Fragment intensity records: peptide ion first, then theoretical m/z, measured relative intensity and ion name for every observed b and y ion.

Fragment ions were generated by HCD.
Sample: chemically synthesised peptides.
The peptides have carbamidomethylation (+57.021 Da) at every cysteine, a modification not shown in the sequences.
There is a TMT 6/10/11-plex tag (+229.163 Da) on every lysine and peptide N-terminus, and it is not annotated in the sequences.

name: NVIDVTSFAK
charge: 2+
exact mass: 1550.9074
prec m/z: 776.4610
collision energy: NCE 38
Peak	Mass	Abundance	ion
1	344.213	100	b1
2	376.276	47	y1
3	443.282	70	b2
4	447.313	31	y2
5	556.366	24	b3
6	594.381	16	y3
7	671.393	79	b4
8	681.413	20	y4
9	770.461	17	b5
10	782.461	23	y5
11	871.509	9	b6
12	881.529	19	y6
13	958.541	6	b7
14	996.556	14	y7
15	1105.609	2	b8
16	1109.640	10	y8
17	1176.646	3	b9
18	1208.709	3	y9

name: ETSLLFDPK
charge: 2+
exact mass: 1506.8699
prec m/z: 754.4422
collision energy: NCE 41
Peak	Mass	Abundance	ion
1	359.213	18	b1
2	376.276	16	y1
3	460.260	12	b2
4	473.328	100	y2
5	547.292	29	b3
6	588.355	2	y3
7	660.377	25	b4
8	735.424	2	y4
9	773.461	16	b5
10	848.508	1	y5
11	920.529	4	b6
12	1035.556	16	b7

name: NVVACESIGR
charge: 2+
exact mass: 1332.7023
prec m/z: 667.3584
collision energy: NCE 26
Peak	Mass	Abundance	ion
1	175.119	44	y1
2	232.140	13	y2
3	344.213	73	b1
4	345.224	12	y3
5	432.257	100	y4
6	443.282	93	b2
7	542.350	74	b3
8	561.299	11	y5
9	613.387	41	b4
10	721.330	24	y6
11	773.418	19	b5
12	792.367	63	y7
13	891.435	97	y8
14	902.460	80	b6
15	989.492	41	b7
16	990.504	59	y9
17	1102.576	18	b8
18	1159.598	29	b9

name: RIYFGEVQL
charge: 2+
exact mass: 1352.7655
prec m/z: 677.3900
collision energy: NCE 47
Peak	Mass	Abundance	ion
1	132.102	52	y1
2	260.160	7	y2
3	386.271	79	b1
4	405.247	17	b4(2+)
5	433.758	61	b5(2+)
6	498.279	100	b6(2+)
7	499.355	12	b2
8	547.813	5	b7(2+)
9	662.419	16	b3
10	809.487	12	b4
11	866.509	41	b5
12	995.551	72	b6
13	1094.620	2	b7

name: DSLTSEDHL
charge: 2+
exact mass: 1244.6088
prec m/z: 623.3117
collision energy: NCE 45
Peak	Mass	Abundance	ion
1	132.102	7	y1
2	269.161	21	y2
3	345.197	100	b1
4	384.188	4	y3
5	432.229	36	b2
6	545.313	28	b3
7	646.361	15	b4
8	733.393	10	b5
9	862.436	9	b6
10	977.462	25	b7

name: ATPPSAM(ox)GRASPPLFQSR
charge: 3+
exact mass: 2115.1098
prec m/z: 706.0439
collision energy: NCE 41
Peak	Mass	Abundance	ion
1	175.119	49	y1
2	262.151	12	y2
3	301.207	73	b1
4	374.211	5	y6(2+)
5	390.210	7	y3
6	402.255	100	b2
7	422.737	17	y7(2+)
8	499.308	7	b3
9	537.278	14	y4
10	557.797	6	b9(2+)
11	579.823	3	y10(2+)
12	593.316	4	b10(2+)
13	608.333	31	y11(2+)
14	636.832	26	b11(2+)
15	650.362	9	y5
16	683.393	23	b5
17	747.415	31	y6
18	754.430	22	b6
19	844.468	66	y7
20	927.990	6	b16(2+)
21	931.500	27	y8
22	1002.537	30	y9

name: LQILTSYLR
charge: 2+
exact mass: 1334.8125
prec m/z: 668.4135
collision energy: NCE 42
Peak	Mass	Abundance	ion
1	175.119	100	y1
2	288.203	10	y2
3	343.254	53	b1
4	451.266	8	y3
5	471.313	80	b2
6	538.298	9	y4
7	584.397	63	b3
8	639.346	12	y5
9	697.481	32	b4
10	752.430	15	y6
11	798.529	19	b5
12	865.514	14	y7
13	885.561	17	b6
14	993.573	22	y8
15	1048.624	4	b7

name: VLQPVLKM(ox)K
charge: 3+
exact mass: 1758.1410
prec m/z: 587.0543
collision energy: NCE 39
Peak	Mass	Abundance	ion
1	329.239	85	b1
2	376.276	24	y1
3	440.788	3	y3(2+)
4	442.323	59	b2
5	497.330	3	y4(2+)
6	523.311	6	y2
7	570.381	100	b3
8	595.391	23	y6(2+)
9	618.926	38	b7(2+)
10	659.420	5	y7(2+)
11	692.444	4	b8(2+)
12	715.962	6	y8(2+)
13	766.502	12	b5
14	879.586	6	b6
15	880.569	5	y3
16	1189.774	3	y6
17	1383.880	3	b8

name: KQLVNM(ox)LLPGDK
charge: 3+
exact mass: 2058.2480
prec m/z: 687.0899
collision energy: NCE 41
Peak	Mass	Abundance	ion
1	294.218	3	b1(2+)
2	323.192	10	y4(2+)
3	358.247	17	b2(2+)
4	376.276	35	y1
5	414.789	23	b3(2+)
6	464.323	23	b4(2+)
7	491.303	7	y2
8	521.345	100	b5(2+)
9	548.324	21	y3
10	587.428	5	b1
11	594.862	26	b6(2+)
12	645.377	93	y4
13	651.404	6	b7(2+)
14	715.487	8	b2
15	758.461	10	y5
16	828.571	8	b3
17	871.545	2	y6
18	927.639	6	b4
19	1041.682	10	b5
20	1188.718	1	b6

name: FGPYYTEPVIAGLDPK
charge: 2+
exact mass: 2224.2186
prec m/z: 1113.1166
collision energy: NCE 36
Peak	Mass	Abundance	ion
1	376.276	7	y1
2	377.239	8	b1
3	434.260	6	b2
4	473.328	100	y2
5	588.355	3	y3
6	694.376	6	b4
7	758.461	3	y5
8	857.440	8	b5
9	958.487	6	b6
10	1087.530	16	b7
11	1138.703	5	y9
12	1184.583	2	b8
13	1283.651	6	b9
14	1368.794	2	y11
15	1396.735	5	b10
16	1467.772	3	b11
17	1524.794	2	b12
18	1752.905	10	b14

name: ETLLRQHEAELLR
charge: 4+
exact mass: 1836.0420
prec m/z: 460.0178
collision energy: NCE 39
Peak	Mass	Abundance	ion
1	175.119	100	y1
2	288.203	26	y2
3	359.213	32	b1
4	401.287	35	y3
5	412.901	4	b8(3+)
6	421.768	67	b5(2+)
7	436.580	3	b9(3+)
8	460.260	62	b2
9	485.798	40	b6(2+)
10	498.267	8	y8(2+)
11	517.289	3	b11(3+)
12	530.330	29	y4
13	554.327	36	b7(2+)
14	573.345	22	b3
15	601.367	40	y5
16	618.849	6	b8(2+)
17	632.860	4	y10(2+)
18	654.367	4	b9(2+)
19	686.429	14	b4
20	718.888	4	b10(2+)
21	730.409	14	y6
22	842.530	4	b5
23	970.588	6	b6

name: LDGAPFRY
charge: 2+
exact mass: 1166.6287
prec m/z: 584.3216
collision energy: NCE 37
Peak	Mass	Abundance	ion
1	182.081	5	y1
2	338.182	3	y2
3	343.254	10	b1
4	458.281	41	b2
5	493.785	12	b7(2+)
6	515.303	24	b3
7	582.303	8	y4
8	586.340	100	b4
9	653.341	3	y5
10	683.393	7	b5
11	710.362	88	y6
12	825.389	16	y7
13	830.461	15	b6

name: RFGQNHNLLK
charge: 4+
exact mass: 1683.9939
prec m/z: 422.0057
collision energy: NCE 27
Peak	Mass	Abundance	ion
1	245.184	1	y2(2+)
2	323.845	12	b6(3+)
3	361.860	100	b7(3+)
4	376.276	84	y1
5	399.554	21	b8(3+)
6	416.735	15	b5(2+)
7	485.264	66	b6(2+)
8	489.360	76	y2
9	542.286	53	b7(2+)
10	598.828	12	b8(2+)
11	602.444	15	y3
12	716.487	2	y4
13	832.463	2	b5

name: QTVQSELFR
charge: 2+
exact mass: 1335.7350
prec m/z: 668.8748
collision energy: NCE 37
Peak	Mass	Abundance	ion
1	175.119	93	y1
2	322.187	12	y2
3	358.229	44	b1
4	435.271	30	y3
5	459.276	33	b2
6	558.345	44	b3
7	564.314	7	y4
8	651.346	16	y5
9	686.403	42	b4
10	773.435	33	b5
11	779.405	23	y6
12	878.473	30	y7
13	902.478	100	b6
14	979.521	63	y8
15	1015.562	40	b7
16	1162.631	26	b8